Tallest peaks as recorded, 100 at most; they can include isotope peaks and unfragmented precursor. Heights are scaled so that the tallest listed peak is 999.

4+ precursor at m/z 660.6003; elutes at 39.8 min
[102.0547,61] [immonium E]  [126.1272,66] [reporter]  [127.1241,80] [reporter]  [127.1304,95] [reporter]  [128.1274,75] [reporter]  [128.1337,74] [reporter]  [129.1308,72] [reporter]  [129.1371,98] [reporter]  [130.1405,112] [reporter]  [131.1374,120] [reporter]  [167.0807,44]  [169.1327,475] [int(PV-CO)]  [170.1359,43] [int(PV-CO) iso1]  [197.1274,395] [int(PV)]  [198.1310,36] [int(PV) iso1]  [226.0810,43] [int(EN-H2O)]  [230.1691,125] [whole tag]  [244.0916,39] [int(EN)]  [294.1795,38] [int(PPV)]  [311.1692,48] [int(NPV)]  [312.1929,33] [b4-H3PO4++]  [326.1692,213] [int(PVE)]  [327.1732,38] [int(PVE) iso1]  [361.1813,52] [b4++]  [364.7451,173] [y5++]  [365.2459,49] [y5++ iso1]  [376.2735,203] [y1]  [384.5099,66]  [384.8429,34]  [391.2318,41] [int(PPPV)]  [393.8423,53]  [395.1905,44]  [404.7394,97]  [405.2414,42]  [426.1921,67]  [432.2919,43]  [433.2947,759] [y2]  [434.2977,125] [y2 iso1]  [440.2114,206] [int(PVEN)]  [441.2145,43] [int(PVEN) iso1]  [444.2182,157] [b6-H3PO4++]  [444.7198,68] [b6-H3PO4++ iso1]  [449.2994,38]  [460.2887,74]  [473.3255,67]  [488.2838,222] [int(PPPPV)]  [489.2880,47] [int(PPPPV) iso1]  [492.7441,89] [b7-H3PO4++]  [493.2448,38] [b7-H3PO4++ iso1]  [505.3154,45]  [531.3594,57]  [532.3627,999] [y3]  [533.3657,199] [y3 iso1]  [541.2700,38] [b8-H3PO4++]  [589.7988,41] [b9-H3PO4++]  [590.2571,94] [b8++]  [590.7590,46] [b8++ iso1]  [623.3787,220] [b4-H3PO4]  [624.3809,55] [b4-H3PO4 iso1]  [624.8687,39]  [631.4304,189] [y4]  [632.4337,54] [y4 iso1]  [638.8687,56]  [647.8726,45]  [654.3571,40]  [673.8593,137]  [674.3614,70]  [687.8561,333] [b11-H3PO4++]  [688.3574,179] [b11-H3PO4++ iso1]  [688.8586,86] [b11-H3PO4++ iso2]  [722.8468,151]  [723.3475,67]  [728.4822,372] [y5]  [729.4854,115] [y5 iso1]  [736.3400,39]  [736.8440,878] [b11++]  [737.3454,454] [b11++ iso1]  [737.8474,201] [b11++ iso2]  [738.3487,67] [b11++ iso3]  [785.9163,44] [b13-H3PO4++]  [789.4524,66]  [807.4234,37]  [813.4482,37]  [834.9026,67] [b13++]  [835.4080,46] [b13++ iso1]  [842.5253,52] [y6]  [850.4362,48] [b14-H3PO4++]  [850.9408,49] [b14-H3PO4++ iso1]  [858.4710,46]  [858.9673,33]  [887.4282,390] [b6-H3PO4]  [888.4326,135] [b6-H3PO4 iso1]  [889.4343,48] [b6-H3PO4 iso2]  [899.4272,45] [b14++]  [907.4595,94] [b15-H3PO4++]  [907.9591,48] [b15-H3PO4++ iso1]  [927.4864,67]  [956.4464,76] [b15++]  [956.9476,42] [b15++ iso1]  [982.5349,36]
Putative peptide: (+229.16)-GPRT(+79.97)PS(+79.97)PPPPVPVENPVVGK(+229.16)
Assignment confidence: 0.99
Runners-up: -
Theoretical neutral mass: 2638.3691 Da; Mass error: +1.1 ppm; Share of listed intensity explained: 86%; Bond coverage: 10 of 19; Measured neutral mass: 2638.372 Da

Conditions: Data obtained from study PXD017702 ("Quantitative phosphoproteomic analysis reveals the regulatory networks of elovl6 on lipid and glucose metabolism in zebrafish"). The sample originates from Danio rerio. Liver lysis in 8 M urea, trypsin digestion, TMT labelling and pooling, high-pH reverse-phase fractionation into 6 fractions, IMAC phosphopeptide enrichment; nanoLC (EASY-nLC 1000) Q Exactive Plus DDA, HCD. The sample: material: liver; extract: IMAC phosphopeptide enrichment; tmt mix: wild type and elovl6 knockout livers. Digested with trypsin. Run on Q Exactive Plus, fragmented with HCD.